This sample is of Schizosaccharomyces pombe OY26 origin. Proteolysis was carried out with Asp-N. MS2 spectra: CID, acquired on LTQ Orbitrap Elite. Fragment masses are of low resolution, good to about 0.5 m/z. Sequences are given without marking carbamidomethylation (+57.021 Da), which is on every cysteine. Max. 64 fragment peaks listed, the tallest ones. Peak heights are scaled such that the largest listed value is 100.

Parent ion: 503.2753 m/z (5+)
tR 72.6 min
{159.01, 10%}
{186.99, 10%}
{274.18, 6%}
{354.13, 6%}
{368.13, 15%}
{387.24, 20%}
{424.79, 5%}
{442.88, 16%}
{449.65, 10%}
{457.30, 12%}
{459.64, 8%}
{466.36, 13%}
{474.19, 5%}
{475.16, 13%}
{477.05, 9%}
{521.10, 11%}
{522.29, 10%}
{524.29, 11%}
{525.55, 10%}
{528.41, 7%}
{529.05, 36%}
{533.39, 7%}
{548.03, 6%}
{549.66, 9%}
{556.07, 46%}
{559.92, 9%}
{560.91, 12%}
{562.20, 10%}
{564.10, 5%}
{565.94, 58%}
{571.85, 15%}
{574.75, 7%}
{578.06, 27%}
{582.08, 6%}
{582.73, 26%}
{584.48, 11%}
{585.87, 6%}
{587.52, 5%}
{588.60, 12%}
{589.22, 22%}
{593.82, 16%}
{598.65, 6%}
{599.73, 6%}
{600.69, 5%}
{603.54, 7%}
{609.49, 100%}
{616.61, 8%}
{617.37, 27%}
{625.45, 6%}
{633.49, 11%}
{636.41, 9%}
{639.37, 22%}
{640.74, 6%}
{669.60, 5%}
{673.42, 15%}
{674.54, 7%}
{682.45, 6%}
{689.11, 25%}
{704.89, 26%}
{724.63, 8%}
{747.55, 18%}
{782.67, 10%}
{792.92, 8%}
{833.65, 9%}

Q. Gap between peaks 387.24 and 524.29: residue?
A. The distance between the peaks is 137.05, which fits the residue mass of histidine (H), 137.06.

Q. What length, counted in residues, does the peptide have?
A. 23 residues in total.

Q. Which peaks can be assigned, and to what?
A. {"y3": 387.24, "y4": 524.29, "y5": 625.45, "y8++": 442.88, "y12++": 673.42, "y14++": 782.67, "y15+++": 556.07, "b2": 186.99, "b8++": 424.79, "b11++": 584.48, "b13++": 669.60, "a2": 159.01}

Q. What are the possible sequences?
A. DASKPVHLTAFLGYKAGMTHIVR
Conf.: 99%

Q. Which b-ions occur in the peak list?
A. b2, b8, b11 and b13.

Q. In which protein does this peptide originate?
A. Large ribosomal subunit protein uL3A (rpl301, P40372), residues 36 to 58 (not unique: other genes encoding it, 1).